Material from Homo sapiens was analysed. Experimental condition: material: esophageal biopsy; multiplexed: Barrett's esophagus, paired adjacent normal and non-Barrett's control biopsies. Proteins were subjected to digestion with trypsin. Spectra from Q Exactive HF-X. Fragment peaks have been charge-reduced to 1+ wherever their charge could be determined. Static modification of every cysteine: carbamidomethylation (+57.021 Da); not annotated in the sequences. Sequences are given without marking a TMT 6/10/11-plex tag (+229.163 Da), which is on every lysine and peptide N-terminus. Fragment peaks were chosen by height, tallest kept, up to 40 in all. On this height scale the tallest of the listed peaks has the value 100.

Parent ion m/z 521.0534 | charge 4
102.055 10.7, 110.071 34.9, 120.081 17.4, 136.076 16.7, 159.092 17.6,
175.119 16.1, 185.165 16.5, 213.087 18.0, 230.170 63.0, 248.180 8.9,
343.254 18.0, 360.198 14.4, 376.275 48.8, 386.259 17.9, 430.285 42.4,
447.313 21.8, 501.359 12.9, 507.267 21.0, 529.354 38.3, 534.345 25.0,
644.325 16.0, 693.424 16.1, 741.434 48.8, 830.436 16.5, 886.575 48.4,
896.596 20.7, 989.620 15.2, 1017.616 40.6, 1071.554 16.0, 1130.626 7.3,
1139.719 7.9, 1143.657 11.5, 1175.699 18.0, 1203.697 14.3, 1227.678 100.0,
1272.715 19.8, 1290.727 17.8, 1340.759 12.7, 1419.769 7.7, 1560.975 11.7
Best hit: LSVPDIPKEHFGQR
Reliability: 0.99
Modifications: only the fixed ones
Elemental formula: C89[13C]8H155N23[15N]2O25
Monoisotopic mass: 2080.1835 Da
Error: +0.5 ppm
Matched intensity: 52%
Bonds covered: 10 of 13
From protein: Dedicator of cytokinesis protein 7 (DOCK7, Q96N67)
Organism: Homo sapiens
Measured neutral mass: 2080.184 Da
Order not fixed by the main ion series: P4-D5, K8-E9, G12-Q13
Peaks accounted for: y8 (1227.68), whole tag (230.17), b5 (741.43), b2 (430.29), b3 (529.35), imm H (110.07), y4 (507.27), b1 (343.25), int. PD (213.09), imm F (120.08), y1 (175.12), y5 (644.33), y3 (360.20), a3 (501.36), y9 (1340.76), imm E (102.06), y7 (1130.63)